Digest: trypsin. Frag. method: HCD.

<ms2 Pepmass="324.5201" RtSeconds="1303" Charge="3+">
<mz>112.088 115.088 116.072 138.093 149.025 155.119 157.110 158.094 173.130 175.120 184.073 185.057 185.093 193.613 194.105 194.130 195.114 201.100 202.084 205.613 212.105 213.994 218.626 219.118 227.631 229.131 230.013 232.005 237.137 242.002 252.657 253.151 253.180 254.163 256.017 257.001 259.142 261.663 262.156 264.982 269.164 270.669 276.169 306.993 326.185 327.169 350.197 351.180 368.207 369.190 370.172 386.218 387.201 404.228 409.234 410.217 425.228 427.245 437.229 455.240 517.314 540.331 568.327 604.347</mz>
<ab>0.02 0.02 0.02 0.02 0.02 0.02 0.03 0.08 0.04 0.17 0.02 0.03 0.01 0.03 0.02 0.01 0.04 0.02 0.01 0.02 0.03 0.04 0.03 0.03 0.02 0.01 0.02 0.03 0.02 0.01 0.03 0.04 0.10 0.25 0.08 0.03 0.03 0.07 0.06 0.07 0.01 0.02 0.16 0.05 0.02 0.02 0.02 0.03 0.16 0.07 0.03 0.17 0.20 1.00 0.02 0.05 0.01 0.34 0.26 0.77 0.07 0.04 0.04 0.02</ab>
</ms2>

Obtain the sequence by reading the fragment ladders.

From precursor m/z 324.5201 and charge 3+, the neutral mass comes to 970.538 Da.

y series, reading in from the C-terminus, initial value water plus a proton (19.018):
y1 175.120: +156.102 = R
y2 276.169: +101.049 = T
y3 404.228: +128.059 = Q
y4 517.314: +113.086 = L/I
y5 604.347: +87.033 = S
From: last y ion; to: whole peptide (MH+); difference: 367.20 = an unassigned stretch

b series (read from the N-terminus; start 1.007, a proton):
b2 254.163: +253.156 = a gap that may be P + R (this step gives no order)
b3 368.207: +114.044 = N
b4 455.240: +87.033 = S
b5 568.327: +113.087 = L/I
Beyond the last b ion, up to the whole peptide (MH+, less water): 385.21 = an unassigned stretch

Sequence with mass gaps: [253.156]NSLQTR. I and L are not distinguished.

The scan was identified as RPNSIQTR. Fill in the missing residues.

253.156 = RP (calculated 253.154)
Calculated mass 970.531 Da; observed 970.538 Da.

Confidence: 0.99
Fragment matches: 112.088 (Imm-R-NH3); 157.110 (y1-H2O); 158.094 (y1-NH3); 175.120 (y1); 184.073 (int NS-H2O); 193.613 (y3-H2O 2+); 194.105 (y3-NH3 2+); 202.084 (int NS); 212.105 (int PN); 219.118 (b4-H2O 2+); 237.137 (b2-NH3); 254.163 (b2); 259.142 (y2-NH3); 276.169 (y2); 350.197 (b3-H2O); 351.180 (b3-NH3); 368.207 (b3); 386.218 (y3-H2O); 387.201 (y3-NH3); 404.228 (y3); 427.245 (a4); 437.229 (b4-H2O); 455.240 (b4); 517.314 (y4); 540.331 (a5); 568.327 (b5); 604.347 (y5)